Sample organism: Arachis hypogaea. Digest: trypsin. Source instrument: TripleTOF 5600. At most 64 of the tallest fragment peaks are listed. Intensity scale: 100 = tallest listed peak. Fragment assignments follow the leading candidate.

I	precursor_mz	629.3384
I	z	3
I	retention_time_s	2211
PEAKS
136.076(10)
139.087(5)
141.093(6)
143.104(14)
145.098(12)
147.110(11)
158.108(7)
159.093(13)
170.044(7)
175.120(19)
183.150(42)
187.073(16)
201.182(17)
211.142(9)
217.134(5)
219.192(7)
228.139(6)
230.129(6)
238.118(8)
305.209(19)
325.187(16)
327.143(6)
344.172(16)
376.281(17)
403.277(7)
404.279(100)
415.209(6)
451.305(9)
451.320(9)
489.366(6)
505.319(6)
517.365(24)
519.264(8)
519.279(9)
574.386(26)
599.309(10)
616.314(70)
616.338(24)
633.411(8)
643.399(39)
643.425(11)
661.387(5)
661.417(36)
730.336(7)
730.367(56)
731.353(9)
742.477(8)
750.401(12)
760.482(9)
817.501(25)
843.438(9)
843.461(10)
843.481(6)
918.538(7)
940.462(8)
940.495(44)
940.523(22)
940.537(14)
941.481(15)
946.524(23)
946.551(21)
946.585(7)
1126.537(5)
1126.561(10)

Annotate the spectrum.
mz,ion
175.120,y1
519.264,y4
616.314,y5
730.367,y6
843.438,y7
940.495,y8
1126.561,y10
404.279,b1
517.365,b2
574.386,b3
661.417,b4
760.482,b5
817.501,b6
946.551,b7
344.172,y2-NH3
415.209,y3-NH3
643.399,b4-H2O
742.477,b5-H2O
376.281,a1
489.366,a2
183.150,internal PI-CO
187.073,internal GE
211.142,internal PI
325.187,internal PIN
159.093,imm W
305.209,tag ion

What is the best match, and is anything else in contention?
(itraq8)-VLGSVGEPINPSAWR
Certainty: 99%